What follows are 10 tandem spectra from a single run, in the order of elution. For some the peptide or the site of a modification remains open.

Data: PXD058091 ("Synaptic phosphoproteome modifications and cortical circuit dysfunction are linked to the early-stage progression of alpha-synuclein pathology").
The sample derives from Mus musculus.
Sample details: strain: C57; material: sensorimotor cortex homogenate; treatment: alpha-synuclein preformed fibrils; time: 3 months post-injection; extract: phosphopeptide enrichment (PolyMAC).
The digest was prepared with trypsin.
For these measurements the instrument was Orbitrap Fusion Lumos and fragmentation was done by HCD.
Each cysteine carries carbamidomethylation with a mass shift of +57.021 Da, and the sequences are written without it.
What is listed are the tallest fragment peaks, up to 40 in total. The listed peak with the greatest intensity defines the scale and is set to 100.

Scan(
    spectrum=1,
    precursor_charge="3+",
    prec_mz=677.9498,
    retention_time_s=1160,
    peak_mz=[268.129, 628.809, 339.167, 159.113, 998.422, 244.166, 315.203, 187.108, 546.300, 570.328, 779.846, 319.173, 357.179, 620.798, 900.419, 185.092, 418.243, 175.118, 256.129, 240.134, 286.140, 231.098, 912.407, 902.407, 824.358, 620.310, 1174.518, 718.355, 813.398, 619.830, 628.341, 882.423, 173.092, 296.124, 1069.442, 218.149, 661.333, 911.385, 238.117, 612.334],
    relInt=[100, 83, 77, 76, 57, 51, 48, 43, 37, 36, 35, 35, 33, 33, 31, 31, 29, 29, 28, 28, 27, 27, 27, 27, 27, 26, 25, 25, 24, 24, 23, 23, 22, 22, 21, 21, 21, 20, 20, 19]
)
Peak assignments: 175.12: y1 +R; 319.17: y3 +GS; 418.24: y4 +V; 546.30: y6 +GA; 661.33: y7 +D; 718.36: y8 +G; 187.11: b2 +SV; 902.41: y10-H3PO4; 1174.52: y13-H3PO4; 779.85: y17-H3PO4^2; 256.13: b3-H2O; 357.18: b4-H2O; 159.11: a2; 268.13: internal-STP-H2O; 286.14: internal-STP
Best hit: SVSTPSEAGSQDS[Phospho]GDGAVGSR at M+1 90% or SVSTPSEAGS[Phospho]QDSGDGAVGSR at M+1 5%

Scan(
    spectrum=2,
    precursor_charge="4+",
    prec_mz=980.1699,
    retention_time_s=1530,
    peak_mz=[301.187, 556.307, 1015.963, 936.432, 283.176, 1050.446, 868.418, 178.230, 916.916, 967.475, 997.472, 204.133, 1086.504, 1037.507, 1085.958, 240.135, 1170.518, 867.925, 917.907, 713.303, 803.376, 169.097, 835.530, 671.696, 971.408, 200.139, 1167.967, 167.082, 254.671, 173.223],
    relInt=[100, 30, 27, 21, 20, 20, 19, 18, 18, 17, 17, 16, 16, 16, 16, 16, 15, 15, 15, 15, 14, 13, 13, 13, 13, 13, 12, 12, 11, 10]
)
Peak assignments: -
Best hit: no reliable match

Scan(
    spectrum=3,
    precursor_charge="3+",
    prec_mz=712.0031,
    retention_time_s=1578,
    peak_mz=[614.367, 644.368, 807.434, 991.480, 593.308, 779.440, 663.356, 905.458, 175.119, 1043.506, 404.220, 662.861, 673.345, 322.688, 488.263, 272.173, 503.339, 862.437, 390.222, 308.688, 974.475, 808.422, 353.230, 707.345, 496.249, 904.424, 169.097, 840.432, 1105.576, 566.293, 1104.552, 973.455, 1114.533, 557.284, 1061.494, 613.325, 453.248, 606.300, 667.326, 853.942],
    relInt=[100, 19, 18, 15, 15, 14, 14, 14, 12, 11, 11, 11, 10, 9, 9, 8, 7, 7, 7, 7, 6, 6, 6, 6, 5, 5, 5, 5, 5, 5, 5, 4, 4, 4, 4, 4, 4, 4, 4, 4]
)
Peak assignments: 175.12: y1 +R; 496.25: y4 +YGT; 593.31: y5 +P; 707.35: y6 +N; 905.46: y8 +PT; 353.23: b3 +PVR; 644.37: b6 +PGH; 322.69: b6^2; 807.43: b7 +Y; 404.22: b7^2; 488.26: b9^2 +PA; 974.48: y9-H3PO4; 1061.49: y10-H3PO4; 566.29: b11-H3PO4^2; 779.44: a7
Best hit: PVRPGHYPASS[Phospho]PTNPYGTR 95%

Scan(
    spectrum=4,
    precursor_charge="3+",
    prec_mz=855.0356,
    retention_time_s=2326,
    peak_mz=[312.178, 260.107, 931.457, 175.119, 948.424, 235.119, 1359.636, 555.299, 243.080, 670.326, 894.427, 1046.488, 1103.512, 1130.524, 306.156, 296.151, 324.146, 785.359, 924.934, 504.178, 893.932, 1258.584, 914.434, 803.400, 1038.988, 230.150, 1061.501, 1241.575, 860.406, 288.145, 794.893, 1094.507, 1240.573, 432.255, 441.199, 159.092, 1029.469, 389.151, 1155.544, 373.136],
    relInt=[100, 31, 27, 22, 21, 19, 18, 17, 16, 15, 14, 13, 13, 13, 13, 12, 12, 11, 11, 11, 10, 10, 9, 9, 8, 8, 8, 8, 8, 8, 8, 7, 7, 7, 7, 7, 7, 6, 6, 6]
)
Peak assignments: 175.12: y1 +R; 312.18: y2 +H; 555.30: y4 +KN[Deamidated]; 670.33: y5 +D; 785.36: y6 +D; 260.11: b2 +MQ; 389.15: b3 +E; 504.18: b4 +D; 243.08: b2-NH3; 230.15: internal-TK; 373.14: internal-QED
Best hit: MQEDIEMTKTQSIY[Phospho]DDKN[Deamidated]HR 75%

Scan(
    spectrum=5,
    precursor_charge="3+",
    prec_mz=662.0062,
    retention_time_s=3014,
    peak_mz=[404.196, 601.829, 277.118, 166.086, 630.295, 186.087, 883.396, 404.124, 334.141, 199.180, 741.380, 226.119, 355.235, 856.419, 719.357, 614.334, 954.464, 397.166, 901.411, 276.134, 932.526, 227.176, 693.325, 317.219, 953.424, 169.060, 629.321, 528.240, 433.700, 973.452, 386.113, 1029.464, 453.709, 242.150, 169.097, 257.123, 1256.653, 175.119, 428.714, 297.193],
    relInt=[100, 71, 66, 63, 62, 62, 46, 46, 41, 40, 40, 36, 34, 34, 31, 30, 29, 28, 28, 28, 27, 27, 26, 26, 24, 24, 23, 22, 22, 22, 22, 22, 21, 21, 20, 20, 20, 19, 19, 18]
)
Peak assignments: -
Best hit: not identified

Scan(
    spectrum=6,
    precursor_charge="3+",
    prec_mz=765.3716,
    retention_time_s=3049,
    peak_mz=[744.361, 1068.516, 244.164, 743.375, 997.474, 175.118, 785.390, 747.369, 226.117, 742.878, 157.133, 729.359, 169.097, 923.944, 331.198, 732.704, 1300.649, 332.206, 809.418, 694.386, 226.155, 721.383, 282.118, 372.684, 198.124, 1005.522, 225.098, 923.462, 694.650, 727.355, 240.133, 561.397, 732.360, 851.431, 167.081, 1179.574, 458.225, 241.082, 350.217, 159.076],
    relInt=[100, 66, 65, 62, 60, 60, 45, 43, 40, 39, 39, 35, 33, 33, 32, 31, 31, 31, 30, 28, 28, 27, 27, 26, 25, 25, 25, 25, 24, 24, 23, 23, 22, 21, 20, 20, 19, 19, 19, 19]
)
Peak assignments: 175.12: y1 +R; 694.39: y6; 809.42: y7 +D; 997.47: y9 +GM; 1068.52: y10 +A; 350.22: b3 +LVH; 332.21: b3-H2O; 282.12: internal-HSG
Best hit: LVHSGPGKGS[Phospho]PQAGMDLSFATR at M+1 85%

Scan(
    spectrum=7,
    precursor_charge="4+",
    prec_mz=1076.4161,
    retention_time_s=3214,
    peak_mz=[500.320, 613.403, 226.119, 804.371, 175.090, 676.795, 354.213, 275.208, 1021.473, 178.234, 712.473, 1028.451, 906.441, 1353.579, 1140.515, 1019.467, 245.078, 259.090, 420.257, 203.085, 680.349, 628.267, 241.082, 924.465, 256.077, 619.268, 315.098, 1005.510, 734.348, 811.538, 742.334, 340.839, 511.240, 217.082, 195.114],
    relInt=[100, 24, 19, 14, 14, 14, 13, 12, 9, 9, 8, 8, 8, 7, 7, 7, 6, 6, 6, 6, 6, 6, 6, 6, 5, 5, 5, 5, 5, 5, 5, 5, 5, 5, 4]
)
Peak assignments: 275.21: y2 +KK; 500.32: y4 +PQ; 613.40: y5 +I; 712.47: y6 +V; 811.54: y7 +V; 203.09: b2 +MA; 804.37: y14-NH3^2; 734.35: b7-NH3; 175.09: a2; 195.11: internal-PP; 217.08: internal-ED-CO; 226.12: internal-PQ; 241.08: internal-EE-H2O; 245.08: internal-ED; 259.09: internal-EE; 354.21: internal-PQK
Best hit: MAPPPKEVEEDS[Phospho]EDEEMS[Phospho]EDEDDS[Phospho]SGEEEVVIPQKK 15% or MAPPPKEVEEDS[Phospho]EDEEMS[Phospho]EDEDDSS[Phospho]GEEEVVIPQKK 15% or MAPPPKEVEEDS[Phospho]EDEEMSEDEDDS[Phospho]S[Phospho]GEEEVVIPQKK 15% or MAPPPKEVEEDSEDEEMS[Phospho]EDEDDS[Phospho]S[Phospho]GEEEVVIPQKK 10%

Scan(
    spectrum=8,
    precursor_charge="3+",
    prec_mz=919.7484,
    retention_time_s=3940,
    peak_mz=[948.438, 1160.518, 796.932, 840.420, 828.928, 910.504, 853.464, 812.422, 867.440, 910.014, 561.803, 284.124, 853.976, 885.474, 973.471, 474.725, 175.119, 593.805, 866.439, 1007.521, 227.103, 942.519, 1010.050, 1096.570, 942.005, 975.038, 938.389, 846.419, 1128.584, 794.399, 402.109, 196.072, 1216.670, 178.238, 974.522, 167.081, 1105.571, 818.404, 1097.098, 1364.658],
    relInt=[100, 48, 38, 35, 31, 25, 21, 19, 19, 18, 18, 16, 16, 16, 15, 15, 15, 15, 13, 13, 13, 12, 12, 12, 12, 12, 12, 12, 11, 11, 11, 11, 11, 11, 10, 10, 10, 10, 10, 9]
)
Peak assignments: 175.12: y1 +R; 846.42: y7; 593.81: y11^2; 828.93: y16^2; 885.47: y17^2 +L; 942.01: y18^2 +L; 973.47: y9-NH3; 561.80: y11-CH4SO^2; 796.93: y16-CH4SO^2; 910.01: y18-CH4SO^2
Best hit: S[Phospho]SSCGDAELLGQATLPVGSPSRPM[Oxidation]SR at M+1 25% or SS[Phospho]SCGDAELLGQATLPVGSPSRPM[Oxidation]SR at M+1 15% or SSS[Phospho]CGDAELLGQATLPVGSPSRPM[Oxidation]SR at M+1 15%

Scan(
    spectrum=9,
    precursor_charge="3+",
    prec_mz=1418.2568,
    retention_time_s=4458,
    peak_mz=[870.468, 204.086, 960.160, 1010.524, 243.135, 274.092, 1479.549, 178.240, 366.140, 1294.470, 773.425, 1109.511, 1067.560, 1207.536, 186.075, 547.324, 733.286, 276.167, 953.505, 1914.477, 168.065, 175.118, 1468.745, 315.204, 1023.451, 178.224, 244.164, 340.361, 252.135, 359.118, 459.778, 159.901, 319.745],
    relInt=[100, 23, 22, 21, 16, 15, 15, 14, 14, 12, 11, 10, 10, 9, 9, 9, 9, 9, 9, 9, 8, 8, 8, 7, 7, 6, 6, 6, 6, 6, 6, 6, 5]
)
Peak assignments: 175.12: y1 +R; 276.17: y2 +T; 547.32: y5 +SAI; 773.43: y7 +PE; 870.47: y8 +P; 733.29: b6; 1294.47: b11; 1479.55: b14 +GGA; 953.51: y9-H3PO4; 1010.52: y10-H3PO4; 243.14: internal-EL; 359.12: internal-NDE
Best hit: HTSDYEDTDTEGGAYTDQELDETLNDEVGT[Phospho]PPESAITR at M+1 90%

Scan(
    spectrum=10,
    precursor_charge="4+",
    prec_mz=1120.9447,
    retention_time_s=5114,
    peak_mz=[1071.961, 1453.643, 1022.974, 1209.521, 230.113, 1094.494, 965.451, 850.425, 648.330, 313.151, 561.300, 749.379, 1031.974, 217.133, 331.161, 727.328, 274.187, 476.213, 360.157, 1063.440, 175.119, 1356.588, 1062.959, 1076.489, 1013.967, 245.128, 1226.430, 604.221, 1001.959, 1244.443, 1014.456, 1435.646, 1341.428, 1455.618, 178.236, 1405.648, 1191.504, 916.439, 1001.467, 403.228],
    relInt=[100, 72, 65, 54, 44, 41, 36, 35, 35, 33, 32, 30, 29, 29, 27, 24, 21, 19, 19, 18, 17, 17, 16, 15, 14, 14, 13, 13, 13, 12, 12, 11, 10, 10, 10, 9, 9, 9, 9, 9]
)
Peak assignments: 175.12: y1 +R; 274.19: y2 +V; 403.23: y3 +E; 561.30: y5 +GT; 648.33: y6 +S; 749.38: y7 +T; 850.43: y8 +T; 965.45: y9 +D; 1094.49: y10 +E; 1209.52: y11 +D; 1356.59: y12 +F; 1453.64: y13 +P; 727.33: y13^2; 230.11: b2 +TQ; 331.16: b3 +T; 1076.49: y10-H2O; 1191.50: y11-H2O; 313.15: b3-H2O; 476.21: b4-H2O; 217.13: internal-PF-CO; 245.13: internal-PF; 360.16: internal-PFD; 604.22: internal-PFDED
Best hit: TQTYPTDWS[Phospho]DDESNNPFSSTDANGDSNPFDEDTTSGTEVR at M+1 20% or TQTYPTDWSDDES[Phospho]NNPFSSTDANGDSNPFDEDTTSGTEVR at M+1 15% or TQTYPTDWSDDESNNPFS[Phospho]STDANGDSNPFDEDTTSGTEVR at M+1 10% or TQTYPTDWSDDESNNPFSS[Phospho]TDANGDSNPFDEDTTSGTEVR at M+1 10%